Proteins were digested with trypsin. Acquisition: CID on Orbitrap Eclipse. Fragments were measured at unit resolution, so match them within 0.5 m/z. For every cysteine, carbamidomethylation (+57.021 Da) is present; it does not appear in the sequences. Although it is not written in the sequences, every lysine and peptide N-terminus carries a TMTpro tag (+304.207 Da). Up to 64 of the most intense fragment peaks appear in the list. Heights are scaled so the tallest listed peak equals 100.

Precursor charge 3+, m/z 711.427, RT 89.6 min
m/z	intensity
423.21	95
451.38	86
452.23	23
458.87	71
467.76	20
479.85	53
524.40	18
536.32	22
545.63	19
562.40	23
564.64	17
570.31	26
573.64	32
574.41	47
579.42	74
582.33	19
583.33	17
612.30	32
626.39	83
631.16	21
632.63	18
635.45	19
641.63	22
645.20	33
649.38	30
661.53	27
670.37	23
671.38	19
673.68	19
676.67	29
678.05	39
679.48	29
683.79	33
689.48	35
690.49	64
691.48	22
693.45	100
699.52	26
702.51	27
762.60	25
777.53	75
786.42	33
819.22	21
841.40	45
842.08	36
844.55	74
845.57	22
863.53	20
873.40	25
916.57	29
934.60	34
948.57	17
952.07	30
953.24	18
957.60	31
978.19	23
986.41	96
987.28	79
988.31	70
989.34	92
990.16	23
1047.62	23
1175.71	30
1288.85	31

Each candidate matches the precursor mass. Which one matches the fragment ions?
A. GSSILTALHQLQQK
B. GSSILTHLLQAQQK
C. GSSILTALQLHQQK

C, i.e. GSSILTALQLHQQK.

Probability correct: 99%
Interpreted peaks:
451.38 y1
777.53 b12^2+
579.42 y2
844.55 y4
458.87 b7-18^2+
841.40 b13^2+
689.48 y3-18
934.60 b7
645.20 b10^2+
1288.85 b10
957.60 y5
649.38 b4
1175.71 b9
916.57 b7-18
762.60 b5
452.23 y1 iso1
1047.62 b8
562.40 y2-17 or y12^3+
536.32 b3
863.53 b6
467.76 b7^2+
635.45 y8^2+
524.40 b8^2+